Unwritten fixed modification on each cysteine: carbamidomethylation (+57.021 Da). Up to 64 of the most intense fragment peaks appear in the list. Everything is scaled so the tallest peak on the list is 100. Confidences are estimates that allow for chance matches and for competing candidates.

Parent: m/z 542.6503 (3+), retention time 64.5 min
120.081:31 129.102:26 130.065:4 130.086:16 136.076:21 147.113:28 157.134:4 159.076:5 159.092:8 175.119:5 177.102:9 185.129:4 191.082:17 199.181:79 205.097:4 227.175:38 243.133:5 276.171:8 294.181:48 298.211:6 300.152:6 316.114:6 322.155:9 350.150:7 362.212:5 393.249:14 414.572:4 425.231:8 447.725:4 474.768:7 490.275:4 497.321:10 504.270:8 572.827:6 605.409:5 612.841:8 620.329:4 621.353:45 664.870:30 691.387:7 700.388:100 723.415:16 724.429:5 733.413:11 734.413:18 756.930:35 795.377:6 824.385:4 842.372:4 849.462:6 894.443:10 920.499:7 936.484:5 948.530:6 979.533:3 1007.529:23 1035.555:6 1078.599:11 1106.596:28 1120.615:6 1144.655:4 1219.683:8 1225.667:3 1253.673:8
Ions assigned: y1 +K (147.113) | y2 +F (294.181) | y3 +V (393.249) | y10 (1144.655) | y10^2 (572.827) | y11^2 +P (621.353) | y12^2 +S (664.870) | y13^2 +A (700.388) | y14^2 +L (756.930) | b2 +IL (227.175) | b3 +A (298.211) | b11 (1120.615) | y1-18 (129.102) | y1-17 (130.086) | y2-18 (276.171) | y11-17^2 (612.841) | y13-18^2 (691.387) | a2 (199.181) | internal LA-28 (157.134) | internal AS (159.076) | internal LA (185.129) | imm(F) (120.081)
Proposed peptide: ILASPPNRGDVIVFK - 99%
PTMs: none | Molecular formula: C75H124N20O20 | Theoretical neutral mass: 1624.9301 Da | Precursor error: -0.6 ppm | Share of listed intensity explained: 61% | Bond coverage: 9 of 14 | From protein: Signal peptidase I (lepB, A0A3G8MBE4) | Protein positions: 77-91

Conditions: Organism of origin: Methylocystis hydrogenophila. The study tests whether the type IIa methanotroph Methylocystis sp. strain SC2 can use hydrogen together with methane to raise biomass and protein yield. Cultures were grown at different CH4/O2 ratios with or without added H2, and their proteomes were compared by label-free proteomics. The sample: strain: SC2; material: cells. The sample was digested using trypsin. Which instrument? Q Exactive.